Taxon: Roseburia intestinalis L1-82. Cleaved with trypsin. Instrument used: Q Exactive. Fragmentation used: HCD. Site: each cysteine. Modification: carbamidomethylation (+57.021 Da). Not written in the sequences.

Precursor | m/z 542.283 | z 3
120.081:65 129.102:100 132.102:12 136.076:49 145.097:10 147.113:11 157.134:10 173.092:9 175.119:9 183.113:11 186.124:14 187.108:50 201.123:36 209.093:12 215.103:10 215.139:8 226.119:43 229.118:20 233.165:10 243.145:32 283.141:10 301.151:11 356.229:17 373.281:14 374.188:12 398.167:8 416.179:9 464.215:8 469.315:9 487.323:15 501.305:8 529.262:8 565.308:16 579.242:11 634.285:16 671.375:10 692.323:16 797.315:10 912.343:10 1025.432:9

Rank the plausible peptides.
IDGKDYMSDINKLL
Posterior probability: 0.99

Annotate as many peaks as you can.
136.076 → Y immonium
201.123 → a(2)
229.118 → b(2)
356.229 → int. INK
692.323 → b(6)
487.323 → y(4)
373.281 → y(3)
132.102 → y(1)
301.151 → int. DGK
1025.432 → b(9)
416.179 → int. DGKD
469.315 → y(4)-H2O
529.262 → b(5)
464.215 → int. GKDY